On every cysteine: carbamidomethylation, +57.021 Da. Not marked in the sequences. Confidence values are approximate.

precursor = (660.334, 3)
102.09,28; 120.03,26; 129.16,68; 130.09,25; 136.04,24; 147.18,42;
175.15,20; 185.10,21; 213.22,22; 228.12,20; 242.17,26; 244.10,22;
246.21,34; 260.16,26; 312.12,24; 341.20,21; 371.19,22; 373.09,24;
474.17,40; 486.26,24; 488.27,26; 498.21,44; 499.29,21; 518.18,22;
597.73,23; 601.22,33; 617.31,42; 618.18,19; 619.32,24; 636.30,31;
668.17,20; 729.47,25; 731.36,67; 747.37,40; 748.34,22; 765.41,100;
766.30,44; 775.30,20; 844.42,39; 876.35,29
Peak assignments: imm F 120.03 | y1-H2O 129.16 | y1 147.18 | y2-H2O 228.12 | b2 242.17 | y2 246.21 | y3-H2O 341.20 | b3-H2O 371.19 | y4 488.27 | b4 518.18 | y5 617.31 | y5 isotope 618.18 | b5 619.32 | y6 731.36 | b6 747.37 | b6 isotope 748.34 | y7 844.42 | b7 876.35
Potential peptides:
1. KLFETQESGDLNEELVK [near certain]
Chemical formula: C86H139N21O32
Theoretical neutral mass: 1977.9895 Da
Share of listed intensity explained: 47%
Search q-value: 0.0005
Observed mass: 1977.980 Da
Residues whose order the peaks leave open: K1-L2, F3-E4, S8-D10, E14-L15

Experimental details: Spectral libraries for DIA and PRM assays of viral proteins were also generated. Protein digestion was performed with trypsin. The instrument used was Orbitrap Fusion Lumos. Fragments were measured at unit resolution, so match them within 0.5 m/z.